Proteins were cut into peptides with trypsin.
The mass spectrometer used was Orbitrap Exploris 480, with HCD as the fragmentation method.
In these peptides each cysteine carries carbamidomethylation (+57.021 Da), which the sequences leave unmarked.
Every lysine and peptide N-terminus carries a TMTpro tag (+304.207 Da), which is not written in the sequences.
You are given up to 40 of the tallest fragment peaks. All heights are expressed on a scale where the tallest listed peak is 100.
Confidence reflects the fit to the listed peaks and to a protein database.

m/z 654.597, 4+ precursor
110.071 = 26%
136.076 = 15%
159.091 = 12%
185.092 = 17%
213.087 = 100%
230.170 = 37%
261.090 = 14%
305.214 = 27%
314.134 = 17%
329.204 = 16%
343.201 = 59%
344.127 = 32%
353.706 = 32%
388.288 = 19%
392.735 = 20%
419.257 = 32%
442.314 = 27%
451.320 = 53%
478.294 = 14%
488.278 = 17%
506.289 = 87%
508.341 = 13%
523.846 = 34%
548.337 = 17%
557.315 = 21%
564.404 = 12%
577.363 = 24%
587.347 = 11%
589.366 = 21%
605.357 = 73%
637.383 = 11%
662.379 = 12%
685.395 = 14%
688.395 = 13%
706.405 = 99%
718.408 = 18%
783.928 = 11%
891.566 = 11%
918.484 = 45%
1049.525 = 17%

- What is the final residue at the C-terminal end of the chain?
  Lysine, i.e. K.

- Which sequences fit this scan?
  NSVTPDMMEEMYKK
Probability correct: 99%

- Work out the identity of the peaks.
  451.320 → y1
442.314 → y2^2
523.846 → y3^2
589.366 → y4^2
718.408 → y6^2
783.928 → y7^2
419.257 → b1
506.289 → b2
605.357 → b3
706.405 → b4
918.484 → b6
1049.525 → b7
488.278 → b2-H2O
587.347 → b3-H2O
688.395 → b4-H2O
478.294 → a2
577.363 → a3
185.092 → internal PD-CO
213.087 → internal PD
261.090 → internal ME
314.134 → internal TPD
344.127 → internal PDM
136.076 → immonium Y
305.214 → tag ion

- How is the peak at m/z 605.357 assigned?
  Identity of m/z 605.357: b3 - the first 3 residues (NSV), charge 1+.

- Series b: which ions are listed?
  b1, b2, b3, b4, b6 and b7.